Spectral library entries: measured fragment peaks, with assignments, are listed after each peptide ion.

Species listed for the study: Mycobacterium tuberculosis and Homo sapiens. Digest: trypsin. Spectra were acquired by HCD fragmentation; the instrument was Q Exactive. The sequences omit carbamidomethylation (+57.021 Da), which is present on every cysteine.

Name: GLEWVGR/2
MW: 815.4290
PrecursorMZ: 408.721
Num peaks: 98
100.051 1
101.071 2
102.055 10 imm(E)
103.054 3
112.087 3 imm(R-NH3)
115.087 2
116.071 3
120.081 55
127.087 3
129.102 9 int VG-CO
130.065 5
130.086 6
132.081 8
136.075 6
143.118 100 a2
147.112 11
149.023 12
155.081 2
157.061 3
157.097 2 int VG
157.133 1
158.092 7 y1-NH3
159.091 10 imm(W)
159.112 3
162.091 3
170.059 1
171.112 25 b2
171.148 1
172.106 2
173.092 1
173.128 2
175.119 21 y1
176.107 1
183.149 2
187.087 2
187.107 4
189.102 1
199.144 2
199.180 3
200.138 3
201.123 1
204.134 2
205.134 1
207.112 7
211.144 1
215.114 9 y2-NH3
215.138 3
217.097 1
218.150 7
232.140 32 y2
233.126 4
233.161 1
235.107 4
235.143 2
241.133 2
246.180 2
250.633 2 y4-NH3²⁺
258.160 7 int WV-CO
260.197 2
263.139 2
270.123 7
271.176 1
280.107 2
284.019 4
286.153 2 int WV
286.176 2
288.133 5 int EW-CO
298.118 7 int EW-H2O
300.155 2 b3
314.181 6 y3-NH3
316.129 6 int EW
330.182 1
331.208 30 y3
357.249 3
362.207 1
367.197 1
369.192 1
381.213 5
397.185 1
399.715 1 parent-H2O²⁺
444.282 3
480.281 5
481.284 5
482.246 2
483.235 2
500.261 3 y4-NH3
517.287 54 y4
547.307 1
557.366 1
580.353 2
588.341 1
589.366 2
593.363 2
628.319 13 y5-H2O
646.329 50 y5
660.395 1
666.382 1
667.384 4
Certainty: 0.99